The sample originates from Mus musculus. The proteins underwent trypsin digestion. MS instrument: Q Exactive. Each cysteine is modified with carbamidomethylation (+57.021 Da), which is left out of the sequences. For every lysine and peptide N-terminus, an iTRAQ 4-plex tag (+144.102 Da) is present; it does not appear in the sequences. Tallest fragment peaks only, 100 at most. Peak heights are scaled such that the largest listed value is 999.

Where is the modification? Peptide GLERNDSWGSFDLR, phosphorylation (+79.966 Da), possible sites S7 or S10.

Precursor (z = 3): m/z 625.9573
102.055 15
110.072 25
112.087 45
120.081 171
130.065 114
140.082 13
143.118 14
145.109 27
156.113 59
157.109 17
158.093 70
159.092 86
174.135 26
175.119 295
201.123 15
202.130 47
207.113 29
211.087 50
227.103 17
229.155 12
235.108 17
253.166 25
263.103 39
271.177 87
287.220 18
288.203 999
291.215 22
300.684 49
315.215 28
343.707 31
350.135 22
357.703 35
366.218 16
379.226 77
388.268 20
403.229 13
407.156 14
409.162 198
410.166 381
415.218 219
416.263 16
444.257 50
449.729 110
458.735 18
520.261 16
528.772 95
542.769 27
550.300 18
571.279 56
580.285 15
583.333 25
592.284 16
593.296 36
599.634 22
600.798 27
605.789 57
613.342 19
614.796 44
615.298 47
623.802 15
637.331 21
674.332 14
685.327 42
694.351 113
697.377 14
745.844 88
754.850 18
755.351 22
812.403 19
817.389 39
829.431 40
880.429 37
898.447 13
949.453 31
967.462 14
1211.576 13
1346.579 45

The site turns out to be S7: GLERNDS[Phospho]WGSFDLR. S7 fits y5 at 637.331, y6 at 694.351 and y7 at 880.429; the alternative, S10, fails to.

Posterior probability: 99%
What each peak is:
| m/z | ion |
|---|---|
| 288.203 | y2 |
| 175.119 | y1 |
| 415.218 | b6(2+) |
| 120.081 | imm(F) |
| 694.351 | y6 |
| 449.729 | b7-98(2+) |
| 745.844 | b12-98(2+) |
| 271.177 | y2-17 |
| 159.092 | imm(W) |
| 158.093 | y1-17 |
| 571.279 | b9-98(2+) |
| 444.257 | b3 |
| 300.684 | b4(2+) |
| 202.130 | b1 |
| 615.298 | b10-98(2+) isotope |
| 112.087 | imm(R-17) |
| 614.796 | b10-98(2+) |
| 829.431 | b6 |
| 263.103 | internal FD |
| 880.429 | y7 |
| 593.296 | precursor-98(3+) |
| 357.703 | b5(2+) |
| 949.453 | y8-98 |
| 207.113 | internal SF-28 |
| 315.215 | b2 |
| 542.769 | b8-98(2+) |
| 145.109 | cleaved tag |
| 174.135 | a1 |
| 583.333 | b4-17 |
| 350.135 | internal SFD |
| 637.331 | y5 |
| 812.403 | b6-17 |
| 550.300 | y4 |
| 287.220 | a2 |
| 157.109 | y1-18 |
| 235.108 | internal SF |
| 416.263 | a3 |
| 102.055 | imm(E) |
| 407.156 | internal GSFD |
| 697.377 | b5-17 |
| 898.447 | b7-98 |
| 403.229 | y3 |